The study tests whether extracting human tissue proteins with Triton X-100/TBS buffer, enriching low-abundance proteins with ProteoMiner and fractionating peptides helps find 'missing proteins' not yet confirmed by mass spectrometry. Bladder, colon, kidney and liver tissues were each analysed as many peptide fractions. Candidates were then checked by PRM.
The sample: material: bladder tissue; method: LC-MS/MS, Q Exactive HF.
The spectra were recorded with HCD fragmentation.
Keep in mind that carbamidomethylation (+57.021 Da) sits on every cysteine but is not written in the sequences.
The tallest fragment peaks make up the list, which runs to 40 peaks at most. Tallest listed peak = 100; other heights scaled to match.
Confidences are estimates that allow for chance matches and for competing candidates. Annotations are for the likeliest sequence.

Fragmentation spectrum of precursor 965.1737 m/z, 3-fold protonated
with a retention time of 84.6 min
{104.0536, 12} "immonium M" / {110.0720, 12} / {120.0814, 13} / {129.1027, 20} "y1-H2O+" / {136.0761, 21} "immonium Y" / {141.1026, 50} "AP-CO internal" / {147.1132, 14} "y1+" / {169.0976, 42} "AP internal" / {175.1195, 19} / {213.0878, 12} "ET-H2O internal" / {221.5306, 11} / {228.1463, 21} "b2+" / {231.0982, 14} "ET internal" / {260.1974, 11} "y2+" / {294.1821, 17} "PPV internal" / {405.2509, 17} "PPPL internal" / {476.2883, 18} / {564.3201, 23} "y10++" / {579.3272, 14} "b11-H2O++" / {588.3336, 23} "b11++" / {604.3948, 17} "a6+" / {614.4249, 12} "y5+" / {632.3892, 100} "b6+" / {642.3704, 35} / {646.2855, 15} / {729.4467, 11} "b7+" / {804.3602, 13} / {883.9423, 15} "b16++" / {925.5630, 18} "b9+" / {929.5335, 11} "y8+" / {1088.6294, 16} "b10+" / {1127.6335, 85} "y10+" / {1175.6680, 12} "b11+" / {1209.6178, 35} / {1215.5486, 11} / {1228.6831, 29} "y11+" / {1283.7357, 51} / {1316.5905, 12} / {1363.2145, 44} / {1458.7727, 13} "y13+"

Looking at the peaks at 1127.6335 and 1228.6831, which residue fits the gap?
The difference is 101.0496, which corresponds to threonine (T), residue mass 101.0477.

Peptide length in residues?
A total of 26 residues.

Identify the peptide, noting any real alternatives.
* RAPPPLPPVYSMETETPTAEDIQLLK (confidence 0.99)

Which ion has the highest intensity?
The identity of the m/z 632.3892 peak is b6+: the first 6 residues (RAPPPL), charge 1+.

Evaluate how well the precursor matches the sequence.
The calculated m/z is 965.1720, so the error is +1.7 ppm.

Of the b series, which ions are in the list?
b2, b6, b7, b9, b10, b11 and b16.

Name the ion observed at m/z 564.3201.
At m/z 564.3201 the ion is y10++, which denotes the last 10 residues (PTAEDIQLLK), charge 2+.